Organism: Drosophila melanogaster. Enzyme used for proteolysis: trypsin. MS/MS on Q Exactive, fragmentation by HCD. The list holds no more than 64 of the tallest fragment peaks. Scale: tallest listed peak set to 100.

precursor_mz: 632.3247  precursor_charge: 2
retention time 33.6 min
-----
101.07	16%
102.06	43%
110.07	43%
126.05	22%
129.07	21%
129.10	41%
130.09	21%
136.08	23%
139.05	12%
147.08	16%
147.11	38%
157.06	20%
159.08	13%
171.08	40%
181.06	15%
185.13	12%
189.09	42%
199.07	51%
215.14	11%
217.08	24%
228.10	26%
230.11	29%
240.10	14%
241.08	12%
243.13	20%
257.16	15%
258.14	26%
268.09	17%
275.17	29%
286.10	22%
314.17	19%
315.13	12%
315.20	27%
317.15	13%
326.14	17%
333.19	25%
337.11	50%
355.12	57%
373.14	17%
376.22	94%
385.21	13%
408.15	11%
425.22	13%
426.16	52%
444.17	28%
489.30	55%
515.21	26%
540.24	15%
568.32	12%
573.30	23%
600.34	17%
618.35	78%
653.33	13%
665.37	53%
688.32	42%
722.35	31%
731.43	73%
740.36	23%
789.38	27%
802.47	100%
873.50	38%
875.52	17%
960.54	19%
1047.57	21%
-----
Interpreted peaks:
mz,ion
147.11,y1 +K
275.17,y2 +Q
376.22,y3 +T
489.30,y4 +I
618.35,y5 +E
731.43,y6 +I
802.47,y7 +A
873.50,y8 +A
960.54,y9 +S
1047.57,y10 +S
217.08,b2 +ES
129.10,y1-H2O
130.09,y1-NH3
257.16,y2-H2O
258.14,y2-NH3
600.34,y5-H2O
199.07,b2-H2O
286.10,b3-H2O
373.14,b4-H2O
444.17,b5-H2O
515.21,b6-H2O
102.06,a1
189.09,a2
159.08,internal SA
185.13,internal AI
215.14,internal IT
230.11,internal TQ
243.13,internal IE
314.17,internal AIE
317.15,internal SSAA
385.21,internal AAIE
101.07,immonium Q
Proposed peptide: ESSSAAIEITQK
P(correct): 0.99
Elemental formula: C52H90N14O22
Precursor error: -0.4 ppm
Explained intensity: 57%
Bonds covered: 10 of 11
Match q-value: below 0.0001
Stretches of unproven order: E1-S2